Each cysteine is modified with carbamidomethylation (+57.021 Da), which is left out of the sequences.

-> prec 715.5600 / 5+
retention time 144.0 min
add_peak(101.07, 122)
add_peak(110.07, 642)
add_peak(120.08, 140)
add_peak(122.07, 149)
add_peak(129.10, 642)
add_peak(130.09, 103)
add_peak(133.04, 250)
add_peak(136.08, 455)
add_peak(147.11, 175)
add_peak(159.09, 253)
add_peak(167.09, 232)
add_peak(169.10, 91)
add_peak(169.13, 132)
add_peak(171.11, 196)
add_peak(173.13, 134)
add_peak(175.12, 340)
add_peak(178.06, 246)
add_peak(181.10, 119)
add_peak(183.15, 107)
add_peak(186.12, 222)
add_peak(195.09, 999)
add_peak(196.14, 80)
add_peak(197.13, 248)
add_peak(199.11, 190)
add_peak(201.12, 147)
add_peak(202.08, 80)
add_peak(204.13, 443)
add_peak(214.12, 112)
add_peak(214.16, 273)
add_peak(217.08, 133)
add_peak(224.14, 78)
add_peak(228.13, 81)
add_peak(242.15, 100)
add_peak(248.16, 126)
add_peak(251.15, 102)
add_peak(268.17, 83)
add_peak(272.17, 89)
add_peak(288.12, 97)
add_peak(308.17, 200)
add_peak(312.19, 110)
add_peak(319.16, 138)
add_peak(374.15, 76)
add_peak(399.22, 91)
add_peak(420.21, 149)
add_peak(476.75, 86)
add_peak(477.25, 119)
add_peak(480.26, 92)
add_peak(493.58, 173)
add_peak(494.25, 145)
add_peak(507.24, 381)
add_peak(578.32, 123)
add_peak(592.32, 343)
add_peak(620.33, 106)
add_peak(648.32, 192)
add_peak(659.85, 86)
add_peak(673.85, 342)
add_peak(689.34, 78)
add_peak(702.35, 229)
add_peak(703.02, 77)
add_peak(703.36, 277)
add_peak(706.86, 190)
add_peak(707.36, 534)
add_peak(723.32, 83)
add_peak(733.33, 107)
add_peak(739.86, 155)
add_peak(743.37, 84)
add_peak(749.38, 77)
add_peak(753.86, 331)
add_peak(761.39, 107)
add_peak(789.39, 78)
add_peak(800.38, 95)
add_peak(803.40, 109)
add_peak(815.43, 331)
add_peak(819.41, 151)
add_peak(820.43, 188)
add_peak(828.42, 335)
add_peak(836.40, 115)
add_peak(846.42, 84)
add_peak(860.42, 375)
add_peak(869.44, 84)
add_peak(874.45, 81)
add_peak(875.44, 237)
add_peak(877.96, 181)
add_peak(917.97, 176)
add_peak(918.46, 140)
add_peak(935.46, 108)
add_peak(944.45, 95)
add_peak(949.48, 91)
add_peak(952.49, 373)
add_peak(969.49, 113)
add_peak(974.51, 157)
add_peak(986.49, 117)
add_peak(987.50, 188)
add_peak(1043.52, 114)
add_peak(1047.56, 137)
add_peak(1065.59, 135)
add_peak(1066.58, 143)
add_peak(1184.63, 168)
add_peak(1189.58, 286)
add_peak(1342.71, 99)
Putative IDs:
#1 TPLSAAAHTHPVYCVNVVGTQNAHNLISISTDGK selected as M+1 [low, 55%]
#2 TPLSAAAHTHPVYCVN(+0.98)VVGTQNAHNLISISTDGK [very low, 25%]
Source protein: Cytoplasmic dynein 1 intermediate chain 2 (DYNC1I2, Q13409)
Protein positions: 373-406
Observed mass: 3572.764 Da (M+1 peak)
Peak identities for the leading candidate:
- 147.11: y1
- 204.13: y2
- 319.16: y3
- 420.21: y4
- 507.24: y5
- 620.33: y6
- 707.36: y7
- 820.43: y8
- 1047.56: y10
- 1184.63: y11
- 828.42: y16^2
- 877.96: y17^2
- 199.11: b2
- 312.19: b3
- 399.22: b4
- 987.50: b10
- 494.25: b10^2
- 592.32: b12^2
- 673.85: b13^2
- 753.86: b14^2
- 803.40: b15^2
- 860.42: b16^2
- 918.46: b26^3
- 129.10: y1-H2O
- 130.09: y1-NH3
- 186.12: y2-H2O
- 689.34: y7-H2O
- 819.41: y16-H2O^2
- 869.44: y17-NH3^2
- 181.10: b2-H2O
- 969.49: b10-H2O
- 171.11: a2
- 214.12: int. AAA
- 374.15: int. CVN
- 733.33: int. PVYCVN
- 101.07: immonium Q
- 110.07: immonium H
- 133.04: immonium C(cam)
- 136.08: immonium Y

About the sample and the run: Sample organism: Homo sapiens. Recorded for this sample: material: peripheral blood mononuclear cells; treatment: untreated control; extract: cytoplasmic proteins; method: LC-MS/MS, Q Exactive. Digest: trypsin. The technique used to fragment the peptides was HCD.